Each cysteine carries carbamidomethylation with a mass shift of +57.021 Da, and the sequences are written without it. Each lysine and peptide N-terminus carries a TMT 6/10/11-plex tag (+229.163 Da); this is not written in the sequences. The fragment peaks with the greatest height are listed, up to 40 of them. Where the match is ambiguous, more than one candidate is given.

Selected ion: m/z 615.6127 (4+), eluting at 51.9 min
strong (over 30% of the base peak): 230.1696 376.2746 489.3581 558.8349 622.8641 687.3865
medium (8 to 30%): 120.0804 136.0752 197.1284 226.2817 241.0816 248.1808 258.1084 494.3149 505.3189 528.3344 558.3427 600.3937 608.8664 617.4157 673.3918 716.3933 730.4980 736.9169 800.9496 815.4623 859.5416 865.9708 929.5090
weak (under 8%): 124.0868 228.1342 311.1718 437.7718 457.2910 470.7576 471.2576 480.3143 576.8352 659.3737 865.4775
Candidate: EKGTLEQEVQELQLK
How sure: high
Mods: only the fixed ones
Precursor error: -1.4 ppm
Intensity explained: 65%
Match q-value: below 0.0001
From protein: A-kinase anchor protein 9 (AKAP9, Q99996)
Residues: 737-751
Stretches of unproven order: E1-T4
Identified fragments: [(687.3865, "b8^2"), (376.2746, "y1"), (230.1696, "tag ion"), (489.3581, "y2"), (622.8641, "b7^2"), (558.8349, "b6^2"), (736.9169, "b9^2"), (617.4157, "y3"), (494.3149, "b5^2"), (800.9496, "b10^2"), (258.1084, "int. EQ"), (600.3937, "y3-17"), (730.4980, "y4"), (859.5416, "y5"), (437.7718, "b4^2"), (228.1342, "int. VQ"), (865.4775, "b11^2")]

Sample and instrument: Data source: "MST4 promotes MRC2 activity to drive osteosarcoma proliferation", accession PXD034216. The sample material stems from Homo sapiens. Experimental condition: strain: SaOS-2; material: osteosarcoma cells; tmt mix: MST4 overexpression and empty vector control, three replicates each. Digestion enzyme: trypsin. Spectra were acquired by HCD fragmentation; the instrument was Orbitrap Fusion.